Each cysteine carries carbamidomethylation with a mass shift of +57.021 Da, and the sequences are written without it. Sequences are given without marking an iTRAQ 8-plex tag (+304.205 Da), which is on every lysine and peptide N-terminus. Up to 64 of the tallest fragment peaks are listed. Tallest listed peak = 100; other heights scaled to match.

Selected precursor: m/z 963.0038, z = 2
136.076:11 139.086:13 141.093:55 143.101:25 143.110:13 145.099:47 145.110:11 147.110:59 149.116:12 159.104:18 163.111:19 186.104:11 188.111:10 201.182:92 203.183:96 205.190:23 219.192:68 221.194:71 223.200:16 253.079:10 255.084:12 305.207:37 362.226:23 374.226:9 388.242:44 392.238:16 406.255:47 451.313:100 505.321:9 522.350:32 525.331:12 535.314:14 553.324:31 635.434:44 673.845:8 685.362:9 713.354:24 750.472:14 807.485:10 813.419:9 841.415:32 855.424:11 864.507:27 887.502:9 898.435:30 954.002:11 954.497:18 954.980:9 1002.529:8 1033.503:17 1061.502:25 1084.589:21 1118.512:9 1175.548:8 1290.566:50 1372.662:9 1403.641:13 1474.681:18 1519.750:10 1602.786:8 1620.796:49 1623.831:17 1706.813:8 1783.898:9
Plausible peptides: {"TFCQGYGGDLAK": "very high"}
Elemental formula: C71[13C]14H133N21[15N]2O25S; Monoisotopic mass: 1923.9974 Da; Precursor mass error: -2.3 ppm; Intensity explained: 41%; Bonds covered: 11 of 11; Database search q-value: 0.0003; Organism: Penaeus vannamei; Observed mass: 1923.993 Da; Stretches of unproven order: none
Annotated peaks: 136.076 -> imm. Y, 406.255 -> b1, 451.313 -> y1, 505.321 -> y2-17, 522.350 -> y2, 525.331 -> a2, 535.314 -> b2-18, 553.324 -> b2, 635.434 -> y3, 685.362 -> a3, 713.354 -> b3, 750.472 -> y4, 807.485 -> y5, 813.419 -> a4, 841.415 -> b4, 864.507 -> y6, 898.435 -> b5, 954.002 -> precursor-18^2, 954.497 -> precursor-17^2, 1033.503 -> a6, 1061.502 -> b6, 1084.589 -> y8, 1118.512 -> b7, 1175.548 -> b8, 1290.566 -> b9, 1372.662 -> y10, 1403.641 -> b10, 1474.681 -> b11, 1519.750 -> y11

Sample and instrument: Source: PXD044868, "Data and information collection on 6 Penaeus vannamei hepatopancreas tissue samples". The material is from Penaeus vannamei. Sample details: material: hepatopancreas; treatment: white spot syndrome virus infection; time: 12 h post infection. The sample was digested using trypsin. The mass spectrometer was Q Exactive HF.